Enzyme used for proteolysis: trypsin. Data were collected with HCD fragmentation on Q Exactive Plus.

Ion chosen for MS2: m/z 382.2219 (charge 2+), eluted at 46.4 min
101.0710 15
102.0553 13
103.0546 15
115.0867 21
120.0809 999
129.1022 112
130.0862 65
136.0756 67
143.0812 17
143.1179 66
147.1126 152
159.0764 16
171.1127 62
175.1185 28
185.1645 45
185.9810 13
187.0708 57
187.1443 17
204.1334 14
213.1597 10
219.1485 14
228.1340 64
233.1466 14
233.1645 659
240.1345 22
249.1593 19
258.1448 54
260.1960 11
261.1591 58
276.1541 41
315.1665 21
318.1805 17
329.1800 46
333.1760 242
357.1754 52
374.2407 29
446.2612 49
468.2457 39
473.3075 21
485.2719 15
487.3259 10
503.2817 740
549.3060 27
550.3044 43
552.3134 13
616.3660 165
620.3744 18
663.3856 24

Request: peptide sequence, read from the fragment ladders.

The precursor has m/z 382.2219 and charge 2+, which gives a neutral mass of 762.429 Da.

y series, read from the C-terminus, starting from water plus a proton (19.018):
y1 147.1126: +128.0948 = K
y2 276.1541: +129.0415 = E
y3 333.1760: +57.0219 = G
y4 446.2612: +113.0852 = L/I
y5 503.2817: +57.0205 = G
y6 616.3660: +113.0843 = L/I
Difference between MH+ and the last y ion: 147.07 = F

b series, read from the N-terminus, starting from a proton (1.007):
b2 261.1591: +260.1518 = possibly F + L/I
b3 318.1805: +57.0214 = G

The matching sequence is FIGIGEK, which has a calculated mass of 762.428 Da. The mass differences alone cannot distinguish L from I.

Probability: 99%
Labelled peaks: 102.0553 [imm E] | 120.0809 [imm F] | 129.1022 [y1-H2O] | 130.0862 [y1-NH3] | 143.1179 [int(IG-CO)] | 147.1126 [y1] | 159.0764 [int(GE-CO)] | 171.1127 [int(IG)] | 187.0708 [int(GE)] | 228.1340 [int(GIG)] | 233.1645 [a2] | 258.1448 [y2-H2O] | 261.1591 [b2] | 276.1541 [y2] | 315.1665 [y3-H2O] | 318.1805 [b3] | 333.1760 [y3] | 357.1754 [int(GIGE)] | 446.2612 [y4] | 485.2719 [y5-H2O] | 503.2817 [y5] | 616.3660 [y6]